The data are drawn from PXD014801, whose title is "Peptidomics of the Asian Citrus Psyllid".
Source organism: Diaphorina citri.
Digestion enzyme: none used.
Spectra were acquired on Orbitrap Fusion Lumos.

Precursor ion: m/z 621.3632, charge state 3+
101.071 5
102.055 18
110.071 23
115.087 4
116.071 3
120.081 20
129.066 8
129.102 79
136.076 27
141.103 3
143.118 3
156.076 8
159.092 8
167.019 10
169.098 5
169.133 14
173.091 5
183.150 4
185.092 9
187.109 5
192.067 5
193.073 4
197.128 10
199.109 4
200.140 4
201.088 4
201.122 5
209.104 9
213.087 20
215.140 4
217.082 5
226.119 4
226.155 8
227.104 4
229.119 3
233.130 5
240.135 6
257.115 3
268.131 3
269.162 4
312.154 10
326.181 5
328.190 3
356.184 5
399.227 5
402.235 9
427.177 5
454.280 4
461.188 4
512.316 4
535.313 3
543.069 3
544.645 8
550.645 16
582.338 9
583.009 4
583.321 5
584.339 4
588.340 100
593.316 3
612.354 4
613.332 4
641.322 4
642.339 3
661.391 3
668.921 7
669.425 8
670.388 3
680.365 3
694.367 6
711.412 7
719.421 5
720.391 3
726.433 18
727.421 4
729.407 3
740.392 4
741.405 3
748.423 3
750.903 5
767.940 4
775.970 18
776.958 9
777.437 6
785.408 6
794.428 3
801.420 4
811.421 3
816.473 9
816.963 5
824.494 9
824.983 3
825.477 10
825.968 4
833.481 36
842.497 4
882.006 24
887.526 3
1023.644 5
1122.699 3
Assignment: VPDVDTLVAKLKEKGHI, 99%
Mods: none | Molecular formula: C84H144N22O25 | Calculated mass: 1861.0673 Da | Explained intensity: 40% | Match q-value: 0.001 | Protein's organism: Diaphorina citri | Stretches of unproven order: T6-L7, A9-K10, H16-I17
Ions assigned:
| m/z | ion |
|---|---|
| 102.055 | E immonium |
| 110.071 | H immonium |
| 169.133 | a2 |
| 197.128 | b2 |
| 269.162 | y2 |
| 312.154 | b3 |
| 326.181 | y3 |
| 454.280 | y4 |
| 512.316 | y9²⁺ |
| 583.321 | y5 |
| 588.340 | y16³⁺ |
| 668.921 | y12²⁺ |
| 669.425 | y12²⁺+i |
| 711.412 | y6 |
| 726.433 | y13²⁺ |
| 740.392 | b7 |
| 775.970 | y14²⁺ |
| 824.494 | y7 |
| 833.481 | y15²⁺ |
| 882.006 | y16²⁺ |
| 1023.644 | y9 |
| 1122.699 | y10 |